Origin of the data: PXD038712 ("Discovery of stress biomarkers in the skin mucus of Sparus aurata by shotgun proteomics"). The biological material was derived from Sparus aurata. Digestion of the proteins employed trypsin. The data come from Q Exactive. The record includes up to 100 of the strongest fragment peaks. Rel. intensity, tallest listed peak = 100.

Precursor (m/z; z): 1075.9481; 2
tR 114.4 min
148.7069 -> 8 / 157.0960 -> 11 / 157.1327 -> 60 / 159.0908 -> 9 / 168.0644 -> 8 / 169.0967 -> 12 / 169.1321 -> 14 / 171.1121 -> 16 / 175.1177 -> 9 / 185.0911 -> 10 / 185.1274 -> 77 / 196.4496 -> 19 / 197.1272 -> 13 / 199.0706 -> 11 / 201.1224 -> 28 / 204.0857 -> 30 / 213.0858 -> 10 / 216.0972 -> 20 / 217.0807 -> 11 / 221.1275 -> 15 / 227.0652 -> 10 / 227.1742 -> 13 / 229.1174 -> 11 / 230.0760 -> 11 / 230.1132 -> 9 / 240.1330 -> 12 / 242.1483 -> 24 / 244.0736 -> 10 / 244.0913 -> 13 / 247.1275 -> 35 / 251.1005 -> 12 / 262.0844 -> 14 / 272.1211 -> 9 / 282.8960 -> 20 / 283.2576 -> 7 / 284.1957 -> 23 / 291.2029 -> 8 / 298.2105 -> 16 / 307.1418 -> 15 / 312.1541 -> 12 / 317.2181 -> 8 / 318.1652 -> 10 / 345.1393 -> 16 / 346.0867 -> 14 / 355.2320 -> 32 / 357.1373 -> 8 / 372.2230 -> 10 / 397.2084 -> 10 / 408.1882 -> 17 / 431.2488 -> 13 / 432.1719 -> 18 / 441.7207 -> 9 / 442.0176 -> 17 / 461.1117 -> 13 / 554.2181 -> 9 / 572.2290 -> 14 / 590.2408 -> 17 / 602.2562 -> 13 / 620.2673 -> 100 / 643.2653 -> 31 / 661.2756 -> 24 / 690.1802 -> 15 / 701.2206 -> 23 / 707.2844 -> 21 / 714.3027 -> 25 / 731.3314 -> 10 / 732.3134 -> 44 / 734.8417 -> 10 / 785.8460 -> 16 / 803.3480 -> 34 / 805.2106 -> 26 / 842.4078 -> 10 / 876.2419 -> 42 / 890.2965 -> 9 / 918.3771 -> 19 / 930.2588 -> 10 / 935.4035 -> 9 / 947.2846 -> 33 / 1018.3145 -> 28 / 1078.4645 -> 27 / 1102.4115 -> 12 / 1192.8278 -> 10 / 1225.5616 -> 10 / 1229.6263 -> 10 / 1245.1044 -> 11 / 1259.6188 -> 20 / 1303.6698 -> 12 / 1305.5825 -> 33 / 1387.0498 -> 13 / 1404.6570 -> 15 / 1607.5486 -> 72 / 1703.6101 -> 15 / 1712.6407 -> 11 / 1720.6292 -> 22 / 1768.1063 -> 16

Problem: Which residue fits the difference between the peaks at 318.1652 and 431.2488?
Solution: The gap amounts to 113.0836; the matching residue is leucine or isoleucine (L/I) at residue mass 113.0841.

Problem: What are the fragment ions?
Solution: 247.1275 -> y2 +LD, 318.1652 -> y3 +A, 431.2488 -> y4 +I, 217.0807 -> b2 +TD, 345.1393 -> b3 +Q, 432.1719 -> b4 +S, 590.2408 -> b6 +SA, 661.2756 -> b7 +A, 732.3134 -> b8 +A, 803.3480 -> b9 +A, 918.3771 -> b10 +D, 1607.5486 -> b16, 1720.6292 -> b17 +I, 229.1174 -> y2-H2O, 199.0706 -> b2-H2O, 572.2290 -> b6-H2O, 643.2653 -> b7-H2O, 714.3027 -> b8-H2O, 1703.6101 -> b17-NH3, 230.1132 -> internal SAA, 298.2105 -> internal IIA, 346.0867 -> internal DDD, 461.1117 -> internal DDDD

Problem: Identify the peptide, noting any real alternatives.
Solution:
1. TDQSSAAAADNDDDDDIIALD, 0.99

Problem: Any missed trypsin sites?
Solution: No, none.

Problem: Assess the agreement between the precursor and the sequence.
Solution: That is an error of +2.1 ppm, since the calculated m/z is 1075.9458.

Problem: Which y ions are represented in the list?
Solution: y2, y3 and y4.

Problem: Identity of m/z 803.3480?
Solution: The peak at m/z 803.3480 is assigned to b9, which represents the first 9 residues (TDQSSAAAA), charge 1+.